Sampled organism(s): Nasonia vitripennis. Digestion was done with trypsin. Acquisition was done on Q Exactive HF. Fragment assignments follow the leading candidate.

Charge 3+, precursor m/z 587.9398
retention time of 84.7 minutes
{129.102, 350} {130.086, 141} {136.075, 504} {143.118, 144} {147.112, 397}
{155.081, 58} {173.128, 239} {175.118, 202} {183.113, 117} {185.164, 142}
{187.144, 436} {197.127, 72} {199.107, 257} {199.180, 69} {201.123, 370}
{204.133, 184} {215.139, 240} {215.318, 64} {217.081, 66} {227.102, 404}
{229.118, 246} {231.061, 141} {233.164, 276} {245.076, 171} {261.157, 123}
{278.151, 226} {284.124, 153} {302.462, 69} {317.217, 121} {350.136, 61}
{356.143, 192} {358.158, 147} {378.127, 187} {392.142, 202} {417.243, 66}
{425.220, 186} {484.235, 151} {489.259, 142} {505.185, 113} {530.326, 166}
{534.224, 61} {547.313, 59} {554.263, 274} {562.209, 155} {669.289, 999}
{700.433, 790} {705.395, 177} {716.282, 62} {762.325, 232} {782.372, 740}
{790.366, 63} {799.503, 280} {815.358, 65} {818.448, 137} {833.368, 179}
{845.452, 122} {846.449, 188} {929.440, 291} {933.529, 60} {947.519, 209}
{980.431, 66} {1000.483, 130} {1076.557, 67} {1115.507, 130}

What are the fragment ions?
* 147.112 = y1
* 278.151 = y2
* 425.220 = y3
* 554.263 = y4
* 669.289 = y5
* 782.372 = y6
* 929.440 = y7
* 1000.483 = y8
* 1115.507 = y9
* 201.123 = b2
* 484.235 = b5
* 762.325 = b7
* 833.368 = b8
* 980.431 = b9
* 129.102 = y1-H2O
* 130.086 = y1-NH3
* 183.113 = b2-H2O
* 815.358 = b8-H2O
* 173.128 = a2
* 155.081 = GP internal
* 199.107 = PE-CO internal
* 217.081 = DE-CO internal
* 227.102 = PE internal
* 229.118 = ID internal
* 233.164 = FI-CO internal
* 245.076 = DE internal
* 261.157 = FI internal
* 284.124 = GPE internal
* 350.136 = YDA internal
* 358.158 = IDE internal
* 392.142 = DEF internal
* 136.075 = immonium Y

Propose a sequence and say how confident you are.
VTGPEYDAFIDEFMK
Match confidence: high, 99%
Could also be: none found
Probable second peptide in the scan: DDFVGILLER, charge 2, m/z 588.82; its peaks: y1 175.118, b2 231.061, b3 378.127, y3 417.243, y4 530.326, y6 700.433, y7 799.503